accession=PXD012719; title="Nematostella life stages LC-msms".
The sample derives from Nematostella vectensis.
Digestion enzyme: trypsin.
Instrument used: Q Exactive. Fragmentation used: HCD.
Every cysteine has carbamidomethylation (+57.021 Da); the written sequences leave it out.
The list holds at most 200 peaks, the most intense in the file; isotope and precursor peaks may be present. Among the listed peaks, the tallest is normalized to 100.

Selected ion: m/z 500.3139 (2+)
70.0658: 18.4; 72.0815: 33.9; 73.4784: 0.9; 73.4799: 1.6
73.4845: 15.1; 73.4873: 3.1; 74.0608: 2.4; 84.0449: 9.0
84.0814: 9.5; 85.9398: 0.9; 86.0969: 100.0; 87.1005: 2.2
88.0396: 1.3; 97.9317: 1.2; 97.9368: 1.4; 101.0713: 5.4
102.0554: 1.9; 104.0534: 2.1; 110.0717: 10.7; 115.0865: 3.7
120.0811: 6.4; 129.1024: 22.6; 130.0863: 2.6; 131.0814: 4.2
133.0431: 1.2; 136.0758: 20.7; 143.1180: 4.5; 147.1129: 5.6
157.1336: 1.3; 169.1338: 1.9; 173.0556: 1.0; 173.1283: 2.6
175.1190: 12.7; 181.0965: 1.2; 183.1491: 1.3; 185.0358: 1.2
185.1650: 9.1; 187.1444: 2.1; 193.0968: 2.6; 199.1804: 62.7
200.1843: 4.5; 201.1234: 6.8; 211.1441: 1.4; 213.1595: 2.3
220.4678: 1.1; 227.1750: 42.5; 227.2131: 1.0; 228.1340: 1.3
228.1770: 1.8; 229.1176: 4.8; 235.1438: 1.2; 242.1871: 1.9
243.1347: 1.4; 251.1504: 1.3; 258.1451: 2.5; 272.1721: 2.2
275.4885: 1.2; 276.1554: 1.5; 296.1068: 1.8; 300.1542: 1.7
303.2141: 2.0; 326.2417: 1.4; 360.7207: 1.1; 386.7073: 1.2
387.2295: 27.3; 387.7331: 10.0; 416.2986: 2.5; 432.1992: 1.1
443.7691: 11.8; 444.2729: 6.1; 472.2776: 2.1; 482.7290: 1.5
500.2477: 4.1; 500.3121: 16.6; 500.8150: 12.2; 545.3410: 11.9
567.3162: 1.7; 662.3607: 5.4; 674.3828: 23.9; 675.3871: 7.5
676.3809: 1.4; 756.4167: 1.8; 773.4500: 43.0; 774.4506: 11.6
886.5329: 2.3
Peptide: LLVEELKR, 99%
Chemical formula: C45H82N12O13
Theoretical neutral mass: 998.6124 Da
Error: +0.8 ppm
Intensity explained: 73%
Bonds covered: 7 of 7
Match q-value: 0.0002
Protein: Costars family protein v1g158749 (v1g158749, A7RHL5)
Residues: 9-16
Organism: Nematostella vectensis
Precursor neutral mass: 998.613 Da
Order not fixed by the main ion series: none
What each peak is:
  175.1190 y1
  303.2141 y2
  416.2986 y3
  545.3410 y4
  674.3828 y5
  773.4500 y6
  387.2295 y6^2
  886.5329 y7
  443.7691 y7^2
  227.1750 b2
  326.2417 b3
  756.4167 y6-NH3
  199.1804 a2
  500.3121 p^2
  185.1650 internal-LV-CO
  201.1234 internal-VE-CO
  213.1595 internal-LV
  229.1176 internal-VE
  242.1871 internal-LK
  243.1347 internal-EL
  72.0815 imm(V)
  84.0449 imm(E-H2O)
  84.0814 imm(K-NH3)
  86.0969 imm(L/I)
  102.0554 imm(E)
  87.1005 imm(L/I) 13C
  200.1843 a2 13C
  228.1770 b2 13C
  387.7331 y6^2 13C
  444.2729 y7^2 13C
  500.8150 p^2 13C
  675.3871 y5 13C
  774.4506 y6 13C